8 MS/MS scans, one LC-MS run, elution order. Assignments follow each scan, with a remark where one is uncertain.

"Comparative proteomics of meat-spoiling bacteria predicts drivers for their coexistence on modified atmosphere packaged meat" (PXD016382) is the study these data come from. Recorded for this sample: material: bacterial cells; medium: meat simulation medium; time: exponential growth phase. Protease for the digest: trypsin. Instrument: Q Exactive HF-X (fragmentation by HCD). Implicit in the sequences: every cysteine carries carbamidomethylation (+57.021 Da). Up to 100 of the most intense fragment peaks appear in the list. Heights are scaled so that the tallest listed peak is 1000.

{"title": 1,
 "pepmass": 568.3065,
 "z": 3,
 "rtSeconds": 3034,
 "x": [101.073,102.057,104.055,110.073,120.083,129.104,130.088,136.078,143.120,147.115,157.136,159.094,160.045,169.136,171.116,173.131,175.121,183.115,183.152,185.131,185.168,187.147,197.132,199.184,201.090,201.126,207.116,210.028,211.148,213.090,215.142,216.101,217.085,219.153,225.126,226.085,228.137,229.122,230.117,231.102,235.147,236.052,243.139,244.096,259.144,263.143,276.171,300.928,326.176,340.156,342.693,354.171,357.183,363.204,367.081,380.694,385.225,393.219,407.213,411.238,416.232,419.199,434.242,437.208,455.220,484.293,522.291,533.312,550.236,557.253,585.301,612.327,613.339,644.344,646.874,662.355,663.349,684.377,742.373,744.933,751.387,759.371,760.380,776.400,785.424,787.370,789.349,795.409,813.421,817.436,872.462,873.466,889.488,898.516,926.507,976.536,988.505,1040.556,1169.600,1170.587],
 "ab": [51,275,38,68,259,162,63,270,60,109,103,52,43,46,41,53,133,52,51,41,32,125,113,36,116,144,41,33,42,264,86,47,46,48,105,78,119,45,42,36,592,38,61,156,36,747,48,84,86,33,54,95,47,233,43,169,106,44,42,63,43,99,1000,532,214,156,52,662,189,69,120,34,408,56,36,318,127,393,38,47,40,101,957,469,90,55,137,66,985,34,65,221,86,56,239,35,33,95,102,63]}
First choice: RIDVEAELNEVASTR at M+1
Posterior probability: 99%
Assigned peaks:
ion	m/z
y1	175.121
y2	276.171
y3	363.204
y4	434.242
y5	533.312
y6	662.355
y7	776.400
y8	889.488
b3	385.225
b4	484.293
b5	613.339
b6	684.377
b6++	342.693
b7	813.421
b7++	407.213
b8	926.507
b9	1040.556
b10	1169.600
b10++	585.301
y2-NH3	259.144
y4-H2O	416.232
y6-H2O	644.344
y7-NH3	759.371
y8-NH3	872.462
b7-H2O	795.409
a7	785.424
a8	898.516
internal VA-CO	143.120
internal VA	171.116
internal EA	201.090
internal ID-CO	201.126
internal EL-CO	215.142
internal NE-CO	216.101
internal EL-H2O	225.126
internal NE-H2O	226.085
internal LN	228.137
internal ID	229.122
internal EL	243.139
internal NE	244.096
internal ELN	357.183
imm(E)	102.057
y7-NH3 M+1	760.380
y8-NH3 M+1	873.466

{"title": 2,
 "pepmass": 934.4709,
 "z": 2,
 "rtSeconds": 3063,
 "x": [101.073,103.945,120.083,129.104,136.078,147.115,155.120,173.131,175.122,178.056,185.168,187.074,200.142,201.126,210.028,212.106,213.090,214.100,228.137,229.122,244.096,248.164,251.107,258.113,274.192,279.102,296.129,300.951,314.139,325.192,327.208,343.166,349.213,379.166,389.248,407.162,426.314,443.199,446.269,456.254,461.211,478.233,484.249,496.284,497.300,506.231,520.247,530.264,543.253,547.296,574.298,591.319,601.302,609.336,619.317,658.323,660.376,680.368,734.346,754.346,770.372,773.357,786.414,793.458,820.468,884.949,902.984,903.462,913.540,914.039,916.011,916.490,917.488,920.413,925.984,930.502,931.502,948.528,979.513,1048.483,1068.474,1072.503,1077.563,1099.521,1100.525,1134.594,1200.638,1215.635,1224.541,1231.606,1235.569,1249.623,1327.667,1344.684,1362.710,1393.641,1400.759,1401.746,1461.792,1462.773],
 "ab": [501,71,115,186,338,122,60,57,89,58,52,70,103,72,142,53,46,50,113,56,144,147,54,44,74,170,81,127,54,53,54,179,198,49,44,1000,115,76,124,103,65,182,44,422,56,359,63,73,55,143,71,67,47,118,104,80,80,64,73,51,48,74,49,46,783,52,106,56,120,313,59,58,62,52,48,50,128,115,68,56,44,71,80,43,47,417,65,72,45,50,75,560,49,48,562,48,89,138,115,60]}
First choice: YDQVLN[Deamidated]GEQPNIFTTK
Posterior probability: 99%
Assigned peaks:
ion	m/z
y1	147.115
y2	248.164
y3	349.213
y4	496.284
y7	820.468
y8	948.528
y9	1077.563
y10	1134.594
y11	1249.623
y12	1362.710
b2	279.102
b3	407.162
b4	506.231
b5	619.317
b6	734.346
b8	920.413
y1-H2O	129.104
y8-NH3	931.502
y11-H2O	1231.606
y14-H2O++	786.414
b5-H2O	601.302
b7-H2O	773.357
a2	251.107
a3	379.166
a4	478.233
a5	591.319
internal GE	187.074
internal QV-CO	200.142
internal LN[Deamidated]-CO	201.126
internal PN	212.106
internal QV	228.137
internal LN[Deamidated]	229.122
internal DQ	244.096
internal EQ	258.113
internal PNI	325.192
internal DQV	343.166
internal DQVL	456.254
imm(Q)	101.073
imm(F)	120.083
imm(Y)	136.078

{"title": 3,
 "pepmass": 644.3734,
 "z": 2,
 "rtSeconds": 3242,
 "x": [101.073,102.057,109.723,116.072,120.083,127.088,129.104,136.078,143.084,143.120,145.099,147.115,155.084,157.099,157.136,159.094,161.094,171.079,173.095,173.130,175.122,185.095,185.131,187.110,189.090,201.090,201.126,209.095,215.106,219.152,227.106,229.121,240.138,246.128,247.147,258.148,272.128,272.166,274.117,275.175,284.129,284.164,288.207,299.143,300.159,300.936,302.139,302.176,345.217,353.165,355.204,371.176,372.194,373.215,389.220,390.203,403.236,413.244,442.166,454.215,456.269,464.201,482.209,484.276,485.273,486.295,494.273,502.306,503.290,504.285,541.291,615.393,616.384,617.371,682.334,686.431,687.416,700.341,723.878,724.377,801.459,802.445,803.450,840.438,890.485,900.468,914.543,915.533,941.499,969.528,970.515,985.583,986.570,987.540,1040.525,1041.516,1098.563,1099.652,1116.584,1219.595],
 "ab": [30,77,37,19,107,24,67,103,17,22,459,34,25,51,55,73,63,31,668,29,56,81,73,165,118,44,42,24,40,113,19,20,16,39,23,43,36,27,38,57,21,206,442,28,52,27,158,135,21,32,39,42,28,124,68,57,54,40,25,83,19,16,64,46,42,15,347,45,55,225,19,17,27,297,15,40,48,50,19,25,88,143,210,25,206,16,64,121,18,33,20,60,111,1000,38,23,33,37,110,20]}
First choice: TSLAIDAIIN[Deamidated]QK
Posterior probability: 40%
Assigned peaks:
ion	m/z
y1	147.115
y2	275.175
y3	390.203
y4	503.290
y5	616.384
y6	687.416
y7	802.445
y8	915.533
y9	986.570
y10	1099.652
b2	189.090
b3	302.176
b4	373.215
b5	486.295
y1-H2O	129.104
y2-NH3	258.148
y3-H2O	372.194
y9-NH3	969.528
y9-NH3++	485.273
b2-H2O	171.079
b3-H2O	284.164
b4-H2O	355.204
a2	161.094
a4	345.217
imm(Q)	101.073

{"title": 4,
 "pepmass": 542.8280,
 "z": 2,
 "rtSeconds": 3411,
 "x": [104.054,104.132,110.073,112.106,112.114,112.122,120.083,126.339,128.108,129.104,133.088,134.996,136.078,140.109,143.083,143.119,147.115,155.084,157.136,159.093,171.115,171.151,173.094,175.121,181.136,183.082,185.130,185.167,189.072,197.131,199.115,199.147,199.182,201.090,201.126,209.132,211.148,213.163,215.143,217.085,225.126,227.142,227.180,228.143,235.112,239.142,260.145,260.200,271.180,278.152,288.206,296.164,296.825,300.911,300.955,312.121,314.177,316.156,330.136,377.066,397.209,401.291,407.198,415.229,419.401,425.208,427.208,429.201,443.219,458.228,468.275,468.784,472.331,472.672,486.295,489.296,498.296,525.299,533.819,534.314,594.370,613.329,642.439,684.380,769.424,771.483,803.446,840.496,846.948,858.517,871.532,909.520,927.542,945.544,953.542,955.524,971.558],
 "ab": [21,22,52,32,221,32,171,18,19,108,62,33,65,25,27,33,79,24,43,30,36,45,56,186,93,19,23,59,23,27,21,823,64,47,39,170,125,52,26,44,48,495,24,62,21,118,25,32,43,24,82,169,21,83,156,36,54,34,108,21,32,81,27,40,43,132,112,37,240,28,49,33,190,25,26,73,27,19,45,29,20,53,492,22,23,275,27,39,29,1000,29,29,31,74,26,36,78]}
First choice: [Delta:H(2)C(2)]-LSSEVAAILR
Posterior probability: 85%
Assigned peaks:
ion	m/z
y1	175.121
y2	288.206
y3	401.291
y4	472.331
y6	642.439
y7	771.483
y8	858.517
y9	945.544
b1	140.109
b2	227.142
b3	314.177
b4	443.219
b6	613.329
y2-NH3	271.180
y9-H2O	927.542
b2-H2O	209.132
b3-H2O	296.164
b4-H2O	425.208
a1	112.114
a2	199.147
precursor-H2O++	533.819
precursor-NH3++	534.314
internal AA	143.083
internal VA-CO	143.119
internal AI-CO	157.136
internal VA	171.115
internal AI	185.130
internal IL-CO	199.182
internal SE	217.085
internal IL	227.180
internal SEV	316.156
b2 M+1	228.143

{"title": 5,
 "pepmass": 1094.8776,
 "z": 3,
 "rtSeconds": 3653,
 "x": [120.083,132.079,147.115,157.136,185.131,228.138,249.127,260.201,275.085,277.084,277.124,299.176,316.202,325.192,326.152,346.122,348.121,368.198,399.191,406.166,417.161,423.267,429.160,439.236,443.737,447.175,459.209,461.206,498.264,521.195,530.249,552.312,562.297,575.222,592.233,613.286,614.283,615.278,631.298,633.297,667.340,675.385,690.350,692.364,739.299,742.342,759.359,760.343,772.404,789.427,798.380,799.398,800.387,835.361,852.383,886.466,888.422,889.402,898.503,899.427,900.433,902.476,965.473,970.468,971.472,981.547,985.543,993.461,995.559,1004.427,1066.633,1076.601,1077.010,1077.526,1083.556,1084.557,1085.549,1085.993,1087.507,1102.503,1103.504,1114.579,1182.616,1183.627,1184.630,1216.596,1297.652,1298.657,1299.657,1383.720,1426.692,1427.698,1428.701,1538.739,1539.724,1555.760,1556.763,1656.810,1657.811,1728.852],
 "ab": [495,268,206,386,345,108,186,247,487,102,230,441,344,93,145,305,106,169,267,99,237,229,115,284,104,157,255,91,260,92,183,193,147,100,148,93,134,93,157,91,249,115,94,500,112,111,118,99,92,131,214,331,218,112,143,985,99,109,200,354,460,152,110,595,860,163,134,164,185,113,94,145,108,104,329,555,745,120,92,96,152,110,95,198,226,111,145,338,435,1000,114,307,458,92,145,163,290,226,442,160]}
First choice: FEEDAFLIEDNDTFLVPTAEVPVTNYHR at M+1
Posterior probability: 85%
Assigned peaks:
ion	m/z
y7	886.466
y7++	443.737
y8	985.543
y9	1114.579
y12	1383.720
y12++	692.364
b2	277.124
b3	406.166
b4	521.195
b5	592.233
b6	739.299
b7	852.383
b8	965.473
y19-H2O++	1085.549
a2	249.127
internal PTAE	399.191
internal PTAEV	498.264
imm(F)	120.083

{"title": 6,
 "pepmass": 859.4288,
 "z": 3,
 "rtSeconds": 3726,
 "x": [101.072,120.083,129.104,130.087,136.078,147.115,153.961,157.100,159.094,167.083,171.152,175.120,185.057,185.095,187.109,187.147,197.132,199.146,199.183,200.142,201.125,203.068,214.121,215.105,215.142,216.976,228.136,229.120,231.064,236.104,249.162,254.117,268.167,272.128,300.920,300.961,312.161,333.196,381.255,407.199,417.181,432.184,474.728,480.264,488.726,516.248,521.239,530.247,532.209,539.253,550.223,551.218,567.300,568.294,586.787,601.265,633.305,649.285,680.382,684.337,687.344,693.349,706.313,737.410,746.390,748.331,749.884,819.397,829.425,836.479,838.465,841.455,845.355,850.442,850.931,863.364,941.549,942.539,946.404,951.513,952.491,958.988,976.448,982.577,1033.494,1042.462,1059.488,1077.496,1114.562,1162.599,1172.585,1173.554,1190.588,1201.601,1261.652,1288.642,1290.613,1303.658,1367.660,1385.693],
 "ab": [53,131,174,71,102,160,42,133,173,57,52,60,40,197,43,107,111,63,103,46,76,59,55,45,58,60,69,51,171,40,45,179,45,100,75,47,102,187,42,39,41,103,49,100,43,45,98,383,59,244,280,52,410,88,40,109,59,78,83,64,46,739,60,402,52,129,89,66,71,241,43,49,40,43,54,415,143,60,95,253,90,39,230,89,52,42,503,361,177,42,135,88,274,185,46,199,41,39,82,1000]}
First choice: DDGGKQFDITLPSSYDVGISFWK at M+1
Posterior probability: 99%
Assigned peaks:
ion	m/z
y1	147.115
y2	333.196
y3	480.264
y4	567.300
y5	680.382
y6	737.410
y7	836.479
y8	951.513
y9	1114.562
y10	1201.601
y11	1288.642
y12	1385.693
y12++	693.349
y13++	749.884
b2	231.064
b6	601.265
b7	748.331
b8	863.364
b8++	432.184
b9	976.448
b9++	488.726
b10	1077.496
b10++	539.253
b11	1190.588
y1-H2O	129.104
y1-NH3	130.087
y12-H2O++	684.337
b8-H2O	845.355
b10-H2O	1059.488
b10-H2O++	530.247
b11-H2O	1172.585
b11-NH3	1173.554
b11-H2O++	586.787
a2	203.068
internal VG	157.100
internal PS-H2O	167.083
internal PS	185.095
internal DV-CO	187.109
internal IT-CO	187.147
internal IT-H2O	197.132
internal IS	201.125
internal DV	215.105
internal IT	215.142
internal DI	229.120
internal PSS-H2O	254.117
internal PSS	272.128
internal PSSYD	550.223
imm(Q)	101.072
imm(F)	120.083
imm(Y)	136.078
imm(W)	159.094

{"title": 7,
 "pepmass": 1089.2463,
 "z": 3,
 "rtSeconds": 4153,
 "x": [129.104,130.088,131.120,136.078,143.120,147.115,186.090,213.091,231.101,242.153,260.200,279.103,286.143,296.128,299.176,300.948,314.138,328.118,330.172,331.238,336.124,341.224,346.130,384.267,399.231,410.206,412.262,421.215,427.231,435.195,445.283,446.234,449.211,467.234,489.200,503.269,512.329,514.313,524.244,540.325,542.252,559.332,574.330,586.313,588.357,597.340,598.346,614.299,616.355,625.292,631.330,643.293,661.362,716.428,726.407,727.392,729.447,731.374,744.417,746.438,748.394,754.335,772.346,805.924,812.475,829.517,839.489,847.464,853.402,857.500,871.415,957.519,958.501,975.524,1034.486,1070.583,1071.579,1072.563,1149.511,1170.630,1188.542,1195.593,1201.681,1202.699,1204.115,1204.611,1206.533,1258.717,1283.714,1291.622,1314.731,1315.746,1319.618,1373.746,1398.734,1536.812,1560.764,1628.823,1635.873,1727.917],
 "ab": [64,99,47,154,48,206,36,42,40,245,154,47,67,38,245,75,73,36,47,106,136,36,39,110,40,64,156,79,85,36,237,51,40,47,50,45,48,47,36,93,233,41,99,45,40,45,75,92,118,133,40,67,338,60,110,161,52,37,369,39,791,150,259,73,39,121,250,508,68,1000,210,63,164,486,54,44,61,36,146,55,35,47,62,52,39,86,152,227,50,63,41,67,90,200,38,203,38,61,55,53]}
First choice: IQGIGAGFIPDTLDTEVYDGILQVSSENALK at M+2
Posterior probability: 99%
Assigned peaks:
ion	m/z
y1	147.115
y2	260.200
y3	331.238
y4	445.283
y5	574.330
y6	661.362
y7	748.394
y8	847.464
y9	975.524
y12	1258.717
y13	1373.746
y14	1536.812
y15	1635.873
y22++	1204.115
b2	242.153
b3	299.176
b4	412.262
b6	540.325
b7	597.340
b8	744.417
b9	857.500
b12	1170.630
b13	1283.714
b14	1398.734
b17	1727.917
y1-H2O	129.104
y1-NH3	130.088
y7-NH3	731.374
y9-H2O	957.519
y9-NH3	958.501
y10-NH3	1071.579
y22-NH3++	1195.593
b8-H2O	726.407
b8-NH3	727.392
b9-H2O	839.489
a4	384.267
a6	512.329
internal QG	186.090
internal PD	213.091
internal TE	231.101
internal YD	279.103
internal DGI	286.143
internal PDT-H2O	296.128
internal PDT	314.138
internal DTE-H2O	328.118
internal DTL	330.172
internal YDG	336.124
internal LQV	341.224
internal DTE	346.130
internal DGIL	399.231
internal VYDG	435.195
internal YDGI	449.211
internal PDTLD	542.252
imm(Y)	136.078
b7 M+1	598.346
y22++ M+1	1204.611

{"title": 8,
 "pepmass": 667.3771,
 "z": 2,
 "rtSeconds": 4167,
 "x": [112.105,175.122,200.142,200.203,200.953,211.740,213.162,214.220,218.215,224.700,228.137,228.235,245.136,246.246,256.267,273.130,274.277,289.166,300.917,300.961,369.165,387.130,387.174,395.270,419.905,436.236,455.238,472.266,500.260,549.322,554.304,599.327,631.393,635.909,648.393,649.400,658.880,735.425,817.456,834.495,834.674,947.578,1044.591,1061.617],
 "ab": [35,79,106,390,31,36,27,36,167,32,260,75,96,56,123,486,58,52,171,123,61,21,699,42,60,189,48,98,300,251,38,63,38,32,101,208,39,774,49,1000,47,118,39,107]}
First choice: [Formyl]-MINIVSVLFNR
Posterior probability: 80%
Assigned peaks:
ion	m/z
y1	175.122
y2	289.166
y3	436.236
y4	549.322
y5	648.393
y6	735.425
y7	834.495
y8	947.578
y9	1061.617
b2	273.130
b3	387.174
b4	500.260
b5	599.327
y9-NH3	1044.591
b3-H2O	369.165
a2	245.136
a4	472.266
internal IN-CO	200.142
internal IV	213.162
internal IN	228.137